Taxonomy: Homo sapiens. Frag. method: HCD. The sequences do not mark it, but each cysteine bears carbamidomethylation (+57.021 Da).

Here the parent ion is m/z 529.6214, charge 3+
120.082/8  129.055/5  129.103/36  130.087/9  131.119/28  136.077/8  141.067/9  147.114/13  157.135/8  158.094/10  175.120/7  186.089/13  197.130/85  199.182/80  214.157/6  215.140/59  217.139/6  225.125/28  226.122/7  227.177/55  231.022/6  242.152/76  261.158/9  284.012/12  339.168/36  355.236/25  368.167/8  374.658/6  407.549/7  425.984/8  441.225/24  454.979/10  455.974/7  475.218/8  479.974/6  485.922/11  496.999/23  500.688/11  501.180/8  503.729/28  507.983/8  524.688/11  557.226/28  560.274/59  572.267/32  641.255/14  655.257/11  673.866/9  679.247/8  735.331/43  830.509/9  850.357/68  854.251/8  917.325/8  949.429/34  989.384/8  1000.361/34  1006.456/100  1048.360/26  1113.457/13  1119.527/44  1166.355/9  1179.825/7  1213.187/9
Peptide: IQLLLGVDYMHER
Posterior probability: 0.99
PTMs: none
Formula: C71H115N19O20S
Matched intensity: 53%
Protein match: Serine/threonine-protein kinase Nek11 (NEK11, Q8NG66)
Taxon: Homo sapiens
Measured neutral mass: 1585.842 Da
Residues the ladder does not order: I1-Q2, H11-E12
Explained peaks:
y8+	1006.456
int. LL-CO	199.182
b2+	242.152
y6+	850.357
y9++	560.274
int. LL	227.177
y9+	1119.527
y5+	735.331
y7+	949.429
y4+	572.267
b2-NH3+	225.125
y8++	503.729
b3+	355.236
y3+	441.225
y1-NH3+	158.094
immonium Y	136.077
y5++	368.167
y7++	475.218
y1+	175.120
a2+	214.157